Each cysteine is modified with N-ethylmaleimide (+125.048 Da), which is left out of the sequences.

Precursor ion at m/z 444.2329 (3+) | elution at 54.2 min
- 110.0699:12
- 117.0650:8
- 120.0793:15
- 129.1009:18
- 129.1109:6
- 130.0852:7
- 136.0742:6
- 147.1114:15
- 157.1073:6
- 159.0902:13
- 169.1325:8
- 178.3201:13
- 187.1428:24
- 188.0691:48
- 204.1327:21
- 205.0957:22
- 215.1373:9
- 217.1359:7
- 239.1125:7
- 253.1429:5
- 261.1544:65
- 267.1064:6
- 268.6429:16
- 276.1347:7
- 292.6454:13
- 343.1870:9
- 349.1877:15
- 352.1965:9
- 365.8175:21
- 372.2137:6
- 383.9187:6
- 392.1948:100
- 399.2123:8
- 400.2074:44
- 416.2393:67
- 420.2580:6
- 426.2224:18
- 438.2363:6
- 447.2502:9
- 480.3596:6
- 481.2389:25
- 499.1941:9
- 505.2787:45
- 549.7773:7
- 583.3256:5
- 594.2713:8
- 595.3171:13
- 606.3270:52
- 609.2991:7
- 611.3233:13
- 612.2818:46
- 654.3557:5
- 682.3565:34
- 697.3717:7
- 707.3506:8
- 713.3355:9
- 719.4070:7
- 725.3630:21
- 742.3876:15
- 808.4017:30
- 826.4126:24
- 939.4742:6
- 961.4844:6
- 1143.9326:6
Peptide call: LTHEMLTLMGGK [firm]
Calculated monoisotopic mass: 1329.6785 Da; Explained intensity: 54%; Bond coverage: 11 of 11; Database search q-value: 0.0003; Observed mass: 1329.677 Da; Order not fixed by the main ion series: none
Labelled peaks:
110.07 → Imm-H
129.10 → y1-H2O
130.09 → y1-NH3
147.11 → y1
187.14 → a2
204.13 → y2
215.14 → b2
239.11 → int TH
253.14 → y5²⁺
261.15 → y3
267.11 → int HE
352.20 → b3
392.19 → y4
481.24 → b4
499.19 → int THEM
505.28 → y5
549.78 → y10-H2O²⁺
594.27 → b5-H2O
606.33 → y6
609.30 → y11²⁺
612.28 → b5
697.37 → a6
707.35 → b6-H2O
719.41 → y7
725.36 → b6
808.40 → b7-H2O
826.41 → b7
961.48 → y9-H2O

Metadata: The study covers Yarrowia lipolytica and Rhodotorula toruloides. Recorded for this sample: strain: IFO0880; material: cells; method: label-free data-dependent acquisition, Orbitrap Fusion Lumos. The protease used was trypsin. Frag. method: HCD.